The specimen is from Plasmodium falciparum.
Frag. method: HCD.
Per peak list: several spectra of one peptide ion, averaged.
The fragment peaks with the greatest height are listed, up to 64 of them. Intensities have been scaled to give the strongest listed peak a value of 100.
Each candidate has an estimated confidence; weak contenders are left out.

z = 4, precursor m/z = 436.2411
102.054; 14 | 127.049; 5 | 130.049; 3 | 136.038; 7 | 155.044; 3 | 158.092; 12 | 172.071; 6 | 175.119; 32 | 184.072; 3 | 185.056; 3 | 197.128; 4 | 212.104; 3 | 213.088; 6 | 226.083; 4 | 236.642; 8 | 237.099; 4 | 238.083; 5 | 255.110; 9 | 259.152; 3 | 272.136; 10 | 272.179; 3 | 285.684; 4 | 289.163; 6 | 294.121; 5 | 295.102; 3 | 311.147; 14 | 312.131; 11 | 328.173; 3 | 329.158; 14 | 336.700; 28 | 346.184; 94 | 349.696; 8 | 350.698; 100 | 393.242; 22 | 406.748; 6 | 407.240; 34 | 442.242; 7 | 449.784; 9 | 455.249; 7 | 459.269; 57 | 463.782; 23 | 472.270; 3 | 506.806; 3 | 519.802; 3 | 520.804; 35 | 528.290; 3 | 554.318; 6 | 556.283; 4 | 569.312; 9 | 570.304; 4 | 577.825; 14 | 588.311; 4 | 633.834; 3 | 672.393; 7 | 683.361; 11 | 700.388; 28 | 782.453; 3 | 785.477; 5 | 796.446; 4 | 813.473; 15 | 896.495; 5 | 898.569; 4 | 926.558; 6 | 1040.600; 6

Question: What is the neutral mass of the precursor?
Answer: 1740.935 Da; that is (m/z − 1.00728) times 4.

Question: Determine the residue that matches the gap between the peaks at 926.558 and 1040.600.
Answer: The residue matching the gap of 114.042 is asparagine (N), residue mass 114.043.

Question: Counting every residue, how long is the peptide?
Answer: Length: 14 residues.

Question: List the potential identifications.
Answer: (itraq4)-NGRVEILNNELGNR
How sure: 0.99
Could also be: n/a

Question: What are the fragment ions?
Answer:
imm. E: 102.054
y_1-NH3: 158.092
internal GN: 172.071
y_1: 175.119
b_3++: 236.642
b_1: 259.152
y_2-NH3: 272.136
y_2: 289.163
y_3-H2O: 328.173
y_3-NH3: 329.158
y_3: 346.184
b_5++: 350.698
b_6++: 407.240
y_4-NH3: 442.242
b_3-NH3: 455.249
y_4: 459.269
b_7++: 463.782
b_8++: 520.804
b_4-NH3: 554.318
b_9-NH3++: 569.312
y_5-H2O: 570.304
b_9++: 577.825
y_5: 588.311
b_10-NH3++: 633.834
a_5: 672.393
b_5-NH3: 683.361
b_5: 700.388
a_6: 785.477
b_6-NH3: 796.446
b_6: 813.473
a_7: 898.569
b_7: 926.558
b_8: 1040.600